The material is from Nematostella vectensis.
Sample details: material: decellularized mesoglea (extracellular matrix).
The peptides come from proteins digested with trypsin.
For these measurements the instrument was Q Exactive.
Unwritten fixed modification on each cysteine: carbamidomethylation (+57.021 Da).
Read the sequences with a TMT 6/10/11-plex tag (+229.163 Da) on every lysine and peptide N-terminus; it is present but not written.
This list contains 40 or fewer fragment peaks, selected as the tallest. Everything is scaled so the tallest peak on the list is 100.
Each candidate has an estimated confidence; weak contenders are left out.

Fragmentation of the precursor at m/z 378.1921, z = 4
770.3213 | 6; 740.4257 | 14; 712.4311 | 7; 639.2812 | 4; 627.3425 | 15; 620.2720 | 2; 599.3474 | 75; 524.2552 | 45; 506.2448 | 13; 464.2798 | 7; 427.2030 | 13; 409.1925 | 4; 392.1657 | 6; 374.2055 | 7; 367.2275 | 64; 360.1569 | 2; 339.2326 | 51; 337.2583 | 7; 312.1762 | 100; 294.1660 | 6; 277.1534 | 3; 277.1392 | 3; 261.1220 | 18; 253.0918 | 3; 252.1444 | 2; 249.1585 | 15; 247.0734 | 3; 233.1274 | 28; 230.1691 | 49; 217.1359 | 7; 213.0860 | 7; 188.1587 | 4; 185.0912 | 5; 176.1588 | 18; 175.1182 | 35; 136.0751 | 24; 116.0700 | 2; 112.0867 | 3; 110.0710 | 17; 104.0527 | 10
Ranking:
#1 HPYIMDPDHR (prob. 0.99)
Mods: only the fixed ones | Molecular formula: C64[13C]4H101N18[15N]O18S | Error: -0.3 ppm | Bond coverage: 9 of 9 | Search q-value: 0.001 | Taxon: Nematostella vectensis | Observed mass: 1508.739 Da
Marked peaks: Imm-M at 104.0527, Imm-H at 110.0710, Imm-R-NH3 at 112.0867, Imm-Y at 136.0751, y_1 at 175.1182, internal DP-CO at 185.0912, internal DP at 213.0860, cleaved tag at 230.1691, internal PY-CO at 233.1274, internal MD at 247.0734, internal YI-CO at 249.1585, internal DH at 253.0918, internal PY at 261.1220, internal YI at 277.1534, y_2-H2O at 294.1660, y_2 at 312.1762, a_1 at 339.2326, internal IMD at 360.1569, b_1 at 367.2275, internal PYI at 374.2055, y_3-H2O at 409.1925, y_3 at 427.2030, b_2 at 464.2798, y_4-H2O at 506.2448, y_4 at 524.2552, a_3 at 599.3474, internal PYIMD at 620.2720, b_3 at 627.3425, y_5 at 639.2812, a_4 at 712.4311, b_4 at 740.4257, y_6 at 770.3213